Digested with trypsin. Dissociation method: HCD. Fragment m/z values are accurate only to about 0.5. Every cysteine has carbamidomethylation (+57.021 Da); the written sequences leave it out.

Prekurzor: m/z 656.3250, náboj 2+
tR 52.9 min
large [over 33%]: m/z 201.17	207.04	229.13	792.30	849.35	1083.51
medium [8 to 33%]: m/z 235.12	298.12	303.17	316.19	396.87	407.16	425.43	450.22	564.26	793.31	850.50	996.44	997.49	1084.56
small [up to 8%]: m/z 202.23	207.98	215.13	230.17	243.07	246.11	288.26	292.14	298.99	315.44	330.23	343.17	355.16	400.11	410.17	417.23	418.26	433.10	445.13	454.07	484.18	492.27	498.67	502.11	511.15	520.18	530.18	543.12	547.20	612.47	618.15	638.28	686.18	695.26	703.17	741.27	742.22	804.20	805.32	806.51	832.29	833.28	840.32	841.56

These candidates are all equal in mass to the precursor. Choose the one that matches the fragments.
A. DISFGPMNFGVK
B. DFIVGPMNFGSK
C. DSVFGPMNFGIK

Option A. Matched b and y ions: 15 for A, 0 for B and 2 for C.

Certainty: 99%
Explained peaks: {"246.11": "y2", "303.17": "y3", "450.22": "y4", "564.26": "y5", "695.26": "y6", "792.30": "y7", "396.87": "y7^2", "849.35": "y8", "425.43": "y8^2", "996.44": "y9", "498.67": "y9^2", "1083.51": "y10", "229.13": "b2", "316.19": "b3", "520.18": "b5", "547.20": "y5-NH3", "832.29": "y8-NH3", "298.12": "b3-H2O", "445.13": "b4-H2O", "502.11": "b5-H2O", "201.17": "a2", "492.27": "a5", "793.31": "y7 isotope", "850.50": "y8 isotope", "997.49": "y9 isotope", "1084.56": "y10 isotope"}